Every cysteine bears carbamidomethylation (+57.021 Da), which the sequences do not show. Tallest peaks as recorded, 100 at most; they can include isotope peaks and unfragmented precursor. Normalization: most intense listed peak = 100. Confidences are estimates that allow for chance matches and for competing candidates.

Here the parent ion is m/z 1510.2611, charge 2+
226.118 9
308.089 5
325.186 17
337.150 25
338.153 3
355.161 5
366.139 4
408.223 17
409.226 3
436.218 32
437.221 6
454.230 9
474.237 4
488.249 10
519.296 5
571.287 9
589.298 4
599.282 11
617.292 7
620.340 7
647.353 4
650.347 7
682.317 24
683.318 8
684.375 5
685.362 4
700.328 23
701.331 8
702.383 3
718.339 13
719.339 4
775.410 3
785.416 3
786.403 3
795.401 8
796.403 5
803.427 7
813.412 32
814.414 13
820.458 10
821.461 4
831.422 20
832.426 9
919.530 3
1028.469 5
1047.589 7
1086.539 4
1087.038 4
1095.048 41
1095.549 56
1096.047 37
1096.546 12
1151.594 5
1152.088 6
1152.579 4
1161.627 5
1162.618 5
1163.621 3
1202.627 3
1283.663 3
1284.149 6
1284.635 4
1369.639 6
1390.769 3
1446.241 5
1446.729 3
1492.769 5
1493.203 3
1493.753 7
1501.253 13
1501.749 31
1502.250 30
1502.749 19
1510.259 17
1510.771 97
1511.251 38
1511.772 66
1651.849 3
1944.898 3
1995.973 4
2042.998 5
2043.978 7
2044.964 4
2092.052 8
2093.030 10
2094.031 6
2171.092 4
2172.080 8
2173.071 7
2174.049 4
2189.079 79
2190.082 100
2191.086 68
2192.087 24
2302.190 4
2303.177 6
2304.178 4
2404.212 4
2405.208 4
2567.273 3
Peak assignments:
y19 M+1: 2190.08
y19: 2189.08
y19 M+2: 2191.09
y19 2+ M+1: 1095.55
y19 2+: 1095.05
y19 2+ M+2: 1096.05
b7-H2O: 813.41
b4-H2O: 436.22
parent-NH3 2+: 1501.75
parent-NH3 2+ M+1: 1502.25
b3-H2O: 337.15
y19 M+3: 2192.09
b6-H2O: 700.33
b7: 831.42
parent-NH3 2+ M+2: 1502.75
PQV internal: 325.19
parent 2+: 1510.26
b6: 718.34
b7-H2O M+1: 814.41
parent-H2O 2+: 1501.25
y19 2+ M+3: 1096.55
b5-H2O: 599.28
PQVY internal: 488.25
y7: 820.46
PQ internal: 226.12
b4: 454.23
b7 M+1: 832.43
y19-NH3: 2172.08
y18: 2092.05
b6-H2O M+1: 701.33
b5: 617.29
y19-NH3 M+1: 2173.07
y5: 620.34
y7-NH3: 803.43
y9: 1047.59
y20 M+1: 2303.18
b4-H2O M+1: 437.22
y20 2+ M+1: 1152.09
y10: 1161.63
y20 2+: 1151.59
b3: 355.16
y4: 519.30
y19-H2O: 2171.09
b6 M+1: 719.34
y19-NH3 2+: 1086.54
y20: 2302.19
a5: 589.30
y20 M+2: 2304.18
y20 2+ M+2: 1152.58
y19-NH3 2+ M+1: 1087.04
y7 M+1: 821.46
TCLV internal: 474.24
y22 2+: 1283.66
b3-H2O M+1: 338.15
PQVYTL internal: 702.38
y8: 919.53
y12: 1390.77
Putative peptide: EPQVYTLPPSQEEMTKNQVSLTCLVK [99%]
Mods: only the fixed ones
Chemical formula: C131H215N33O44S2
Calculated mass: 3018.5042 Da
Explained intensity: 68%
Bonds covered: 13 of 25
Protein: Immunoglobulin heavy constant gamma 4 (IGHG4, P01861)
Protein positions: 225-250
Precursor neutral mass: 3018.508 Da
Order not fixed by the main ion series: E1-Q3, P9-M14, T15-K16, S20-L21, C23-K26

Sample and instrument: The biological source of the sample is Homo sapiens. Experimental condition: material: serum antibodies; clinical group: pemphigus; extract: desmoglein affinity-purified (bound) fraction; method: LC-MS/MS, Q Exactive Plus. Proteins were digested with trypsin. The technique used to fragment the peptides was HCD.